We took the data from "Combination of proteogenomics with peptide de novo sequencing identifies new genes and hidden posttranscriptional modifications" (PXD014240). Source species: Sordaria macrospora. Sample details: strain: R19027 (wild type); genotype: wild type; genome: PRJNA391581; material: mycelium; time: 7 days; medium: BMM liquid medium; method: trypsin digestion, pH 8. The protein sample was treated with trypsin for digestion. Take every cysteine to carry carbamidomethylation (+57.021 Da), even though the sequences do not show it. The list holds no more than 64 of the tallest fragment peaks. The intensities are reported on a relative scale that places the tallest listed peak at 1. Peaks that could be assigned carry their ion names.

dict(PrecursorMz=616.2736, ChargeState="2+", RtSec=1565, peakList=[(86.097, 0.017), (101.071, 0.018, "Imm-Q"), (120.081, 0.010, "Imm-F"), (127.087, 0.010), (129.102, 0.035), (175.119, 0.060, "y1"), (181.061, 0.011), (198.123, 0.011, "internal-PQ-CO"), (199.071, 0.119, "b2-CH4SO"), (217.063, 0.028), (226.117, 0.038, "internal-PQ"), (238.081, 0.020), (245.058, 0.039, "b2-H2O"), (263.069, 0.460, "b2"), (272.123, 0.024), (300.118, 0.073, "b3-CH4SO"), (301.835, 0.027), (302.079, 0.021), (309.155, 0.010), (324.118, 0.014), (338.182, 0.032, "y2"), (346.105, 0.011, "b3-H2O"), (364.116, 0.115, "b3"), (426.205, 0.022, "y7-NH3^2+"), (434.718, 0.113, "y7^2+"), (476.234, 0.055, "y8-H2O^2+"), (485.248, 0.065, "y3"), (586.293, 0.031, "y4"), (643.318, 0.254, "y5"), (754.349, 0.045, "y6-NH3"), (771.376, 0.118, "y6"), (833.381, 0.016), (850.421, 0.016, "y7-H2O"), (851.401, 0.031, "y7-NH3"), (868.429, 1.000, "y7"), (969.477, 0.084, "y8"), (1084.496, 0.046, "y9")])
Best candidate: M[Oxidation]DTPQGTFYR
Match probability: 99%
Chemical formula: C53H78N14O18S; Mass error: -1.0 ppm; Explained intensity: 92%; Bonds covered: 9 of 9; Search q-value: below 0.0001; Species: Sordaria macrospora